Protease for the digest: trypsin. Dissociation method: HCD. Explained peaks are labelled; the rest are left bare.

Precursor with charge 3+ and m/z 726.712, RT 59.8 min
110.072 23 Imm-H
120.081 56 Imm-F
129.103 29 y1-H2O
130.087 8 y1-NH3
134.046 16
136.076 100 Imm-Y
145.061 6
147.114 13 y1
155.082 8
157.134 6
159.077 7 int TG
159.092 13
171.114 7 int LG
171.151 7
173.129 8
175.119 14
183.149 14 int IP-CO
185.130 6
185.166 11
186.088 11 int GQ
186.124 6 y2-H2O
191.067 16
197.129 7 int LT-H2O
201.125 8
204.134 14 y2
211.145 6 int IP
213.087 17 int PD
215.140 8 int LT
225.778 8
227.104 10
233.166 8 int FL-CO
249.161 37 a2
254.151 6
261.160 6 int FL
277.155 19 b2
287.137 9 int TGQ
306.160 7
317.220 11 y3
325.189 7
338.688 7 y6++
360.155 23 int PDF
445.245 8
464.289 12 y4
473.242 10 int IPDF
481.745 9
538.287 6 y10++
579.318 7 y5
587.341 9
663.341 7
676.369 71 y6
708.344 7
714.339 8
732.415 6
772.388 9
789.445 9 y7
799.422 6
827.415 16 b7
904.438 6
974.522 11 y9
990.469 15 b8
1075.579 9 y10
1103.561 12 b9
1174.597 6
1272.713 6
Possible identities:
  YLELGHNYLTGQIPDFLGK (confidence 99%)
Modified residues: none
Formula: C102H152N24O29
Bonds covered: 12 of 18
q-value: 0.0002